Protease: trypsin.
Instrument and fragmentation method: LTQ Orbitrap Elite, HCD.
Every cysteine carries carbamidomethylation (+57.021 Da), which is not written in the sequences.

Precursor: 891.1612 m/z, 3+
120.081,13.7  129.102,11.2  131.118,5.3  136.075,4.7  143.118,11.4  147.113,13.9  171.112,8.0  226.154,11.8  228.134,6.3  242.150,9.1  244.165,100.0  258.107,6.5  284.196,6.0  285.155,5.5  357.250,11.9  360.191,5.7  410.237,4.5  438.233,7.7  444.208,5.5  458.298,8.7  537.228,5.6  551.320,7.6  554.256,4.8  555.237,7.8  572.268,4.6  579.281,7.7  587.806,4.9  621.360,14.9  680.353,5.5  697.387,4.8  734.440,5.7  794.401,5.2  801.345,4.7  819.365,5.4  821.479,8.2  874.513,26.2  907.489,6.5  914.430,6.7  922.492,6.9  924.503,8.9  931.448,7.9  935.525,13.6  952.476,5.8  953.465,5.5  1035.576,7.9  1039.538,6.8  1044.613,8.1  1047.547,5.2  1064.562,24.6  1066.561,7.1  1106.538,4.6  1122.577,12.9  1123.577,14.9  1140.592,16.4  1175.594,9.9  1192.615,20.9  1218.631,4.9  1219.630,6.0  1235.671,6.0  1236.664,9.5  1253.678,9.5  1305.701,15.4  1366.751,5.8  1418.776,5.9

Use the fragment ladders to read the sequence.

Neutral precursor mass: 2670.462 Da, from m/z 891.1612 at charge 3+.

y-ion ladder, read starting at the C-terminus, from H2O plus a proton (19.018):
y1 147.113: +128.095 = K
y2 244.165: +97.052 = P
y3 357.250: +113.085 = L/I
y4 458.298: +101.048 = T
y5 621.360: +163.062 = Y
y6 734.440: +113.080 = L/I
y7 821.479: +87.039 = S
y8 935.525: +114.046 = N
y9 1064.562: +129.037 = E
y10 1192.615: +128.053 = Q
y11 1305.701: +113.086 = L/I
y12 1418.776: +113.075 = L/I
MH+ exceeds the last y ion by 1252.69, corresponding to an open gap

b series, read from the N-terminus, beginning at a proton (1.007):
b2 171.112: +170.105 = a gap that fits A + V, or G + L/I (order open)
b3 284.196: +113.084 = L/I
b ion 697.387: +413.191 = an open gap
b ion 924.503: +227.116 = a gap that fits L/I + N, or Q + V (order open)
b ion 1039.538: +115.035 = D
b ion 1140.592: +101.054 = T
b ion 1253.678: +113.086 = L/I
b ion 1366.751: +113.073 = L/I

So far the sequence reads [170.105]L[413.191][227.116]DTLLLQENSLYTLPK, with masses in place of the unread parts. L stands for leucine or isoleucine, which have the same mass.

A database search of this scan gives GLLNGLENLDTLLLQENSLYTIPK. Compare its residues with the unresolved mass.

GL accounts for the 170.105 gap (calc. 170.106).
NGLE accounts for the 413.191 gap (calc. 413.191).
NL accounts for the 227.116 gap (calc. 227.127).
The whole peptide comes to 2670.448 Da, against 2670.462 measured.

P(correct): 0.99
Assignments:
| m/z | ion |
|---|---|
| 147.113 | y(1) +K |
| 244.165 | y(2) +P |
| 357.250 | y(3) +I |
| 458.298 | y(4) +T |
| 621.360 | y(5) +Y |
| 734.440 | y(6) +L |
| 821.479 | y(7) +S |
| 935.525 | y(8) +N |
| 1064.562 | y(9) +E |
| 1192.615 | y(10) +Q |
| 1305.701 | y(11) +L |
| 1418.776 | y(12) +L |
| 171.112 | b(2) +GL |
| 284.196 | b(3) +L |
| 697.387 | b(7) |
| 924.503 | b(9) +NL |
| 1039.538 | b(10) +D |
| 1140.592 | b(11) +T |
| 1253.678 | b(12) +L |
| 1366.751 | b(13) +L |
| 129.102 | y(1)-H2O |
| 226.154 | y(2)-H2O |
| 1047.547 | y(9)-NH3 |
| 1175.594 | y(10)-NH3 |
| 587.806 | y(10)-H2O^2+ |
| 922.492 | y(16)-NH3^2+ |
| 438.233 | b(5)-NH3 |
| 551.320 | b(6)-NH3 |
| 680.353 | b(7)-NH3 |
| 794.401 | b(8)-NH3 |
| 907.489 | b(9)-NH3 |
| 1122.577 | b(11)-H2O |
| 1123.577 | b(11)-NH3 |
| 1235.671 | b(12)-H2O |
| 1236.664 | b(12)-NH3 |
| 143.118 | a(2) |
| 228.134 | internal LN |
| 242.150 | internal LQ |
| 258.107 | internal QE |
| 285.155 | internal LNG |
| 444.208 | internal NLDT |
| 136.075 | imm(Y) |